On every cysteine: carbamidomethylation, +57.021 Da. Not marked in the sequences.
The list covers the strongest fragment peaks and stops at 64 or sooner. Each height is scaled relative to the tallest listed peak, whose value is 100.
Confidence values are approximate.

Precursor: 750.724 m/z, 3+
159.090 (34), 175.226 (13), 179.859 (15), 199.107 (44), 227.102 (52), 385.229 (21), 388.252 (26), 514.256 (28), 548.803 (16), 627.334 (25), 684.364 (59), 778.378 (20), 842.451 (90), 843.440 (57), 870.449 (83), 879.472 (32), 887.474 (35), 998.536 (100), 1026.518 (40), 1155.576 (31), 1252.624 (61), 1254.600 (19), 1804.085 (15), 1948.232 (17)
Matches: {"LRDELGWKPEFTNFEAGLK": "99%"}
PTMs: none
Theoretical neutral mass: 2249.1481 Da
Protein match: dTDP-glucose 4,6-dehydratase (cps2N, Q04MA3)
Taxon: Streptococcus pneumoniae
Measured neutral mass: 2249.150 Da
Stretches of unproven order: L1-E4, T12-E15, A16-K19
Matched peaks: Imm-W (159.090); PE-CO internal (199.107); PE internal (227.102); y4 (388.252); b4 (514.256); b5 (627.334); b6 (684.364); a7 (842.451); b7 (870.449); y8 (879.472); b8 (998.536); y9 (1026.518); y10 (1155.576); y11 (1252.624)

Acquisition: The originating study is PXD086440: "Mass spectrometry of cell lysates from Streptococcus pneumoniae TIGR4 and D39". Organisms in this study: Streptococcus pneumoniae TIGR4 and Streptococcus pneumoniae D39. The proteins had been digested by trypsin. Which instrument? Q Exactive HF.